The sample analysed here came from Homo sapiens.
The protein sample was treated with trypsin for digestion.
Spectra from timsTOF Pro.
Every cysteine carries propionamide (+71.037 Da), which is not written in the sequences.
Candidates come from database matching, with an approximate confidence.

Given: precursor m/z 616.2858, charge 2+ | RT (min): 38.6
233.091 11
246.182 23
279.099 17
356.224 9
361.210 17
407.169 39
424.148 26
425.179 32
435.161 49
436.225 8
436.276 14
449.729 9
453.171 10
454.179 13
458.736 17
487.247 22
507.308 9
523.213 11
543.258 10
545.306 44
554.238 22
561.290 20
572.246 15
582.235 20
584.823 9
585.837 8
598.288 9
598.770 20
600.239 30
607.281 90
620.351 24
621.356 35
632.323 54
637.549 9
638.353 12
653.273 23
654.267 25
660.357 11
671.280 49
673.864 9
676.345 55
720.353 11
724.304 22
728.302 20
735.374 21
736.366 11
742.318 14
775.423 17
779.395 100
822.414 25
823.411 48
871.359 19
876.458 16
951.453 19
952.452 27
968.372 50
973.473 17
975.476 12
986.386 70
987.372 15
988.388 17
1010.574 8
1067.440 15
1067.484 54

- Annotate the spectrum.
  246.182 is y2 +VK, 361.210 is y3 +D, 561.290 is y5 +AE, 632.323 is y6 +A, 779.395 is y7 +F, 458.736 is y8^2 +H, 973.473 is y9 +G, 487.247 is y9^2, 453.171 is b4, 600.239 is b5 +F, 671.280 is b6 +A, 742.318 is b7 +A, 871.359 is b8 +E, 986.386 is b9 +D, 449.729 is y8-H2O^2, 543.258 is y10-NH3^2, 435.161 is b4-H2O, 582.235 is b5-H2O, 653.273 is b6-H2O, 724.304 is b7-H2O, 968.372 is b9-H2O, 1067.440 is b10-H2O, 425.179 is a4, 572.246 is a5, 607.281 is precursor-H2O^2

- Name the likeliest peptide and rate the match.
  EEGHFAAEDVK (confidence 0.99)

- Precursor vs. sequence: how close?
  Theory gives m/z 616.2831; the error is then +4.4 ppm.

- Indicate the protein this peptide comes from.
  Spectrin alpha chain, non-erythrocytic 1 (SPTAN1, Q13813), residues 852 to 862.

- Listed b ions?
  b4, b5, b6, b7, b8 and b9.

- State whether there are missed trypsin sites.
  Zero missed sites.